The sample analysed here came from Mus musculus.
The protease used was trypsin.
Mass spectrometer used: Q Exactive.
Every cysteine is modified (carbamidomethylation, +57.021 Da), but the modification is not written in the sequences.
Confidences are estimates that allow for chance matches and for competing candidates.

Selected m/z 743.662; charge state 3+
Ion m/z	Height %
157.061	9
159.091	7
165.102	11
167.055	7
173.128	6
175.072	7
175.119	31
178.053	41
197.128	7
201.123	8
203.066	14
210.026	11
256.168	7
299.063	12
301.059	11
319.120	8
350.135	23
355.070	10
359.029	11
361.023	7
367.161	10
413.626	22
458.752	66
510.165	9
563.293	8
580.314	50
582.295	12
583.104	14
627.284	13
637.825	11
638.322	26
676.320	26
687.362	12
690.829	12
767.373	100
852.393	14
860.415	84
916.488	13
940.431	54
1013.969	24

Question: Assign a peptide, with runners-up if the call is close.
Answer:
1. SDFCWCVDKDGRELQGTR - 0.99

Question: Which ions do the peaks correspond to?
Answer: Imm-W = 159.091; a2 = 175.072; y1 = 175.119; b2 = 203.066; b3 = 350.135; y8++ = 458.752; b4 = 510.165; y10++ = 580.314; y11++ = 637.825; y12++ = 687.362; y13++ = 767.373; y14++ = 860.415; y8 = 916.488; y15++ = 940.431; y16++ = 1013.969

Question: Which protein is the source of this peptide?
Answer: Nidogen-2 (Nid2, O88322), residues 1086 to 1103 (shared; other genes: 1).

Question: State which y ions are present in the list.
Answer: y1, y8, y10, y11, y12, y13, y14, y15 and y16.

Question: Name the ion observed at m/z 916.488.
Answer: m/z 916.488: y8, the last 8 residues (GRELQGTR), charge 1+.